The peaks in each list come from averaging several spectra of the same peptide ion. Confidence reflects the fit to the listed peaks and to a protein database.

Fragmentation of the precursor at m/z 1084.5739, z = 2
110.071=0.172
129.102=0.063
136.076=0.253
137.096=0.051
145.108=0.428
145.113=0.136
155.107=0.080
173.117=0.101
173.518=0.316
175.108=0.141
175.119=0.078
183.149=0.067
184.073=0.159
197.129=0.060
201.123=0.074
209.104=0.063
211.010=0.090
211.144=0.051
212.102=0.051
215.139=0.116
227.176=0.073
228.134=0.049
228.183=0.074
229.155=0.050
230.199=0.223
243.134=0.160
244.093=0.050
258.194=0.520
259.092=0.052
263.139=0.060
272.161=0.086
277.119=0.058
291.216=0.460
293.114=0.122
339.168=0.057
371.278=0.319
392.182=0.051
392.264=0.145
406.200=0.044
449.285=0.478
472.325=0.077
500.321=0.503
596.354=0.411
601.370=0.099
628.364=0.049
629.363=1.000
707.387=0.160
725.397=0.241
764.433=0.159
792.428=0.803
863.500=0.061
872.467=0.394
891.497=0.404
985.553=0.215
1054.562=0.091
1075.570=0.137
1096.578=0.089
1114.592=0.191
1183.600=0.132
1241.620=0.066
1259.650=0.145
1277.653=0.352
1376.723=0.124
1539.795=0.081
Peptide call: (itraq4)-IIEEYVYEIFEFGTK(itraq4)
Confidence in the match: 99%
Intensity explained: 80%
Fragment annotation: 136.076: imm. Y, 145.108: whole tag, 215.139: IE-CO internal, 230.199: a1, 243.134: IE internal, 258.194: b1, 259.092: EE internal, 263.139: YV internal, 277.119: FE internal, 291.216: y1, 293.114: EY internal, 371.278: b2, 392.182: EYV internal, 392.264: y2, 406.200: YEI internal, 449.285: y3, 472.325: a3, 500.321: b3, 596.354: y4, 601.370: a4, 629.363: b4, 707.387: y5-H2O, 725.397: y5, 764.433: a5, 792.428: b5, 863.500: a6, 872.467: y6, 891.497: b6, 985.553: y7, 1054.562: b7, 1075.570: parent-H2O++, 1096.578: y8-H2O, 1114.592: y8, 1183.600: b8, 1259.650: y9-H2O, 1277.653: y9, 1376.723: y10, 1539.795: y11

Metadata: Source species: Plasmodium falciparum. The fragments were produced by HCD.